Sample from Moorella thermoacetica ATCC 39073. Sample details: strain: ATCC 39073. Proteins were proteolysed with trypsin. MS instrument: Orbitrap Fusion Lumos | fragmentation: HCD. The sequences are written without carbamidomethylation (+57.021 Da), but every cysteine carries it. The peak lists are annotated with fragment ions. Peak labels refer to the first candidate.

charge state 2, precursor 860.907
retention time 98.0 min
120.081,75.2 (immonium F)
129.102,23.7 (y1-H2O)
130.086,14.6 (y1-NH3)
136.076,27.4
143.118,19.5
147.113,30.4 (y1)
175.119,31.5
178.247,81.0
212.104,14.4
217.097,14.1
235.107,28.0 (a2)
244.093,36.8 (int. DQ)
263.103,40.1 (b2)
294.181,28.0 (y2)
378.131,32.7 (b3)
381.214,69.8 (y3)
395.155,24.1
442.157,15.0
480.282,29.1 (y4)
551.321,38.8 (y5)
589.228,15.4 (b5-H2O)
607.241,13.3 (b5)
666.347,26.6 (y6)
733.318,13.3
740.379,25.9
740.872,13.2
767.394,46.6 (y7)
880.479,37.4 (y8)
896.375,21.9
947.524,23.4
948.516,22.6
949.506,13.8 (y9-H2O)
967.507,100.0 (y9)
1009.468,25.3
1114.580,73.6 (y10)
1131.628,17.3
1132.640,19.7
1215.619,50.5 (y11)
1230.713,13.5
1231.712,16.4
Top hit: FDDQTFSLTDAVSFK
Reliability: 0.99
Theoretical neutral mass: 1719.7992 Da; Intensity explained: 65%; Cleavages seen: 13 of 14; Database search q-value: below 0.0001; Protein match: PIN domain-containing protein (Moth_1768, Q2RHM0); Organism: Moorella thermoacetica; Measured neutral mass: 1719.799 Da; Order not shown by the fragments: F1-D2